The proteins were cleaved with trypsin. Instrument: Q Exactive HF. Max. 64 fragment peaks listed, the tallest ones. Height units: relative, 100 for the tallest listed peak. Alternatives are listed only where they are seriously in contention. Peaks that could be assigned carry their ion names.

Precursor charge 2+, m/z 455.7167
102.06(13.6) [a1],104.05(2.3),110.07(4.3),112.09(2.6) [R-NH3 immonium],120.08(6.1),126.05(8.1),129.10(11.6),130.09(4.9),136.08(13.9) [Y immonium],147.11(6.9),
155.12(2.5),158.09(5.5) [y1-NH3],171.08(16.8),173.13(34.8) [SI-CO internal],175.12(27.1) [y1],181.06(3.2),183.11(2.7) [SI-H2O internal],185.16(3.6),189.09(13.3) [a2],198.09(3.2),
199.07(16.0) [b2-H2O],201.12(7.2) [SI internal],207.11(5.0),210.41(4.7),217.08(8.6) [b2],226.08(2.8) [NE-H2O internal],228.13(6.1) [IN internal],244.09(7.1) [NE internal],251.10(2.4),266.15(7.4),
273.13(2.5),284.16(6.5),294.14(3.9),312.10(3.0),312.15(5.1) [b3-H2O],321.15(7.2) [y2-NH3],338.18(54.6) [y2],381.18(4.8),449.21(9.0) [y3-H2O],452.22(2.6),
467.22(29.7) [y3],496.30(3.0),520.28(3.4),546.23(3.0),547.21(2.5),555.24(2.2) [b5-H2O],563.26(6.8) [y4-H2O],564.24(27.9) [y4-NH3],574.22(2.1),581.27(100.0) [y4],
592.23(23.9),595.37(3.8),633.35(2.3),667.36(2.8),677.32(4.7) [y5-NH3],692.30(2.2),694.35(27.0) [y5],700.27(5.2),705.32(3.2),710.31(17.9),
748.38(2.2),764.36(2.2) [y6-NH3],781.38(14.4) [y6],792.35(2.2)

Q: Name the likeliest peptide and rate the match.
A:
* ESINEYR | 99%

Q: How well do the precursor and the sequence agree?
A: We calculate m/z 455.7169, so the error is -0.4 ppm.

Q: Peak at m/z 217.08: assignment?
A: m/z 217.08: b2, the first 2 residues (ES), charge 1+.